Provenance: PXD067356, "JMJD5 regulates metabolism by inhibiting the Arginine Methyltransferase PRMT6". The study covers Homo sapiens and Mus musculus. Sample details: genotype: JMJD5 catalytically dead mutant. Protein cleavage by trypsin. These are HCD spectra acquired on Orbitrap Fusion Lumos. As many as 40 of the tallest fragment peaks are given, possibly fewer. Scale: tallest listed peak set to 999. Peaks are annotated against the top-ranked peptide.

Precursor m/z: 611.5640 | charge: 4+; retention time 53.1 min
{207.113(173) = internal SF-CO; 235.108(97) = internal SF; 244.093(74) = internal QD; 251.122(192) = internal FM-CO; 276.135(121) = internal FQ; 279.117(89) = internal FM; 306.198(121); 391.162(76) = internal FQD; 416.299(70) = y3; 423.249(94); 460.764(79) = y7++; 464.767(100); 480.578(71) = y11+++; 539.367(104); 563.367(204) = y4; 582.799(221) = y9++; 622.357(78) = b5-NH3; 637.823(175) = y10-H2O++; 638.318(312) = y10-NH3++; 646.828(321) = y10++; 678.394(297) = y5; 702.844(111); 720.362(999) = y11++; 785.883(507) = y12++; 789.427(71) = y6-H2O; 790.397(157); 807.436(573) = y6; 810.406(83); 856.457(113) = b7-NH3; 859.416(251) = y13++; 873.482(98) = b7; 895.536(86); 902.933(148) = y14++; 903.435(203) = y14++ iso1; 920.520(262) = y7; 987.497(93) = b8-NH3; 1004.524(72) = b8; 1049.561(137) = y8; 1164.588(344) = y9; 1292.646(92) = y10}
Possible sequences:
* (+43.01)-KKPEISFMFQDEIEDFLRK (prob. 0.85)
* other (prob. 0.15)
Formula: C111H171N27O33S; Precursor mass error: +0.6 ppm; Cleavages seen: 12 of 18; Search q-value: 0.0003; From protein: E3 UFM1-protein ligase 1 (UFL1, O94874); Protein positions: 470-488; Neutral mass: 2442.227 Da; Order not shown by the fragments: K1-I5, L17-K19